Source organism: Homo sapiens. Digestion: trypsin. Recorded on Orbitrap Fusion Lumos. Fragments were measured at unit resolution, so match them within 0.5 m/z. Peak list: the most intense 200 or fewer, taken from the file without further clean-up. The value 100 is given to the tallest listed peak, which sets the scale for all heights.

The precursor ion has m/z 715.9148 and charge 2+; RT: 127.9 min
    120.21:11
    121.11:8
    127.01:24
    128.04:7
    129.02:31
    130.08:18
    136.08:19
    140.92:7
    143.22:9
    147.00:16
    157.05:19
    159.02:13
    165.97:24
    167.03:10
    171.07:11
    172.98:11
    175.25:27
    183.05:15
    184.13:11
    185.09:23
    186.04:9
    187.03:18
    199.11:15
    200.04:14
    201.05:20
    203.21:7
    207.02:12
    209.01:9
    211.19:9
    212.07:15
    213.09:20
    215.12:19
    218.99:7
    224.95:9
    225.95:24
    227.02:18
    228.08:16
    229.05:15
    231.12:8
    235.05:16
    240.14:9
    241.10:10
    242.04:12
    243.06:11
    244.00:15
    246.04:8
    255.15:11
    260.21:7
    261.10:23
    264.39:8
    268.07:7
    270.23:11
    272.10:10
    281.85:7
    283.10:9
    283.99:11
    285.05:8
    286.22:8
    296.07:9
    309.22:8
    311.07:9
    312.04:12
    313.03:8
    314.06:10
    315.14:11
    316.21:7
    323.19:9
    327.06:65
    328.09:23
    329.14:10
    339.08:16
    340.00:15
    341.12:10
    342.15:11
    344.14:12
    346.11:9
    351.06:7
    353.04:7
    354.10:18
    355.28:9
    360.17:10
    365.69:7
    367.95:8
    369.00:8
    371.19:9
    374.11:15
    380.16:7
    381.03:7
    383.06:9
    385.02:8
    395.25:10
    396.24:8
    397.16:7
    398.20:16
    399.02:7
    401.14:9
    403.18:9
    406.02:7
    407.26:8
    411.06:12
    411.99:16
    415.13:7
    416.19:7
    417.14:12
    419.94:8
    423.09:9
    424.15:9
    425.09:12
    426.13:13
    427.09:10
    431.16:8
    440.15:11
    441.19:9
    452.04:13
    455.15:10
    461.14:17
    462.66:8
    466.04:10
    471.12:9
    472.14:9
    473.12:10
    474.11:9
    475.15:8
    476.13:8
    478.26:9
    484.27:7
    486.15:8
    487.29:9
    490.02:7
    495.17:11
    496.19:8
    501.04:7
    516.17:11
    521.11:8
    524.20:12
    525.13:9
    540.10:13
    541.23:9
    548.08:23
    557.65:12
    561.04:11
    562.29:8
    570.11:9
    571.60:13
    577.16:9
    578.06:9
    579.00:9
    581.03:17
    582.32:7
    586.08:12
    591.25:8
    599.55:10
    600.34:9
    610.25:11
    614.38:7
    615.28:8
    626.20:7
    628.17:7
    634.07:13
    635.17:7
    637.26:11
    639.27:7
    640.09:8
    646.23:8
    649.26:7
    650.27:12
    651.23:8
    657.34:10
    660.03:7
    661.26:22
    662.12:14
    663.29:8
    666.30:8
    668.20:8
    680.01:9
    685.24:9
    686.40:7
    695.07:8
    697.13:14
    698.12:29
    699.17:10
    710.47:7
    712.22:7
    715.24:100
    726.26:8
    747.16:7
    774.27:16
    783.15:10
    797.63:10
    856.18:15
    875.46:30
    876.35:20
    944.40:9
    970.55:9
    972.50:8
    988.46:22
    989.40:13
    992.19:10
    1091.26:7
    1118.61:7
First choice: K[Carbamyl]GDVLTLLSSINK (highly likely)
Molecular formula: C62H111N17O21 | Theoretical neutral mass: 1429.8140 Da | Intensity explained: 17% | Bonds covered: 11 of 12 | Order taken from the database: K1-G2
Fragment annotation: y1 at 147.00 | y2 at 261.10 | y3 at 374.11 | y4 at 461.14 | y5 at 548.08 | y6 at 661.26 | y7 at 774.27 | y8 at 875.46 | y9 at 988.46 | b2 at 229.05 | b3 at 344.14 | b6 at 657.34 | y1-H2O at 129.02 | b3-NH3 at 327.06 | b4-H2O at 425.09 | b4-NH3 at 426.13 | b6-H2O at 639.27 | a2 at 201.05 | a4 at 415.13 | y8 isotope at 876.35 | y9 isotope at 989.40